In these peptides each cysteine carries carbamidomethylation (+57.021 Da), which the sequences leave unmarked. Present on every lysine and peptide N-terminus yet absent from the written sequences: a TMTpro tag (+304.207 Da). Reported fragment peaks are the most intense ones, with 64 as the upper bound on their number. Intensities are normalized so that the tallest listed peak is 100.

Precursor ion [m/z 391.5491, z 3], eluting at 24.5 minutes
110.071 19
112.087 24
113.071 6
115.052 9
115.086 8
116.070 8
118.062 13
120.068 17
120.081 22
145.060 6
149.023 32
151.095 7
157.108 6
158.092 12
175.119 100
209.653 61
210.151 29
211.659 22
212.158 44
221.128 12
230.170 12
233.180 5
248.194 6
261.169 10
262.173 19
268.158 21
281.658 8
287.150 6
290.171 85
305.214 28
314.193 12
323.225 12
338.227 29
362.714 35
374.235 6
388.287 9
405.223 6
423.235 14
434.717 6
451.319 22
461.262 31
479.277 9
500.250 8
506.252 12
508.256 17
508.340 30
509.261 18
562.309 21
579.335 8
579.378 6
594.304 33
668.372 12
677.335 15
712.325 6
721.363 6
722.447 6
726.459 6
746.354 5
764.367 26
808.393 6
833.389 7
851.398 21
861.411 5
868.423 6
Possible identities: {"SSDTFRR": "85%"}
Chemical formula: C43[13C]7H82N14[15N]2O16
Calculated monoisotopic mass: 1171.6270 Da
Precursor error: -1.3 ppm
Bond coverage: 3 of 6
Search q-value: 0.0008
Source protein: Myoferlin (MYOF, Q9NZM1)
Protein positions: 1067-1073
Organism: Homo sapiens
Neutral mass: 1171.625 Da
Order not shown by the fragments: S1-S2, T4-R6
Peak assignments: 112.087 = Imm-R-NH3; 120.081 = Imm-F; 157.108 = y1-H2O; 158.092 = y1-NH3; 175.119 = y1; 281.658 = y4-NH3 2+; 290.171 = y4 2+; 305.214 = whole tag; 314.193 = y2-NH3; 405.223 = TFR internal; 461.262 = b2-H2O; 479.277 = b2; 562.309 = y4-NH3; 579.335 = y4; 594.304 = b3; 677.335 = b4-H2O; 764.367 = y6-NH3

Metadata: The specimen is from Homo sapiens. The peptides come from proteins digested with trypsin. MS instrument: Orbitrap Exploris 480 | fragmentation: HCD.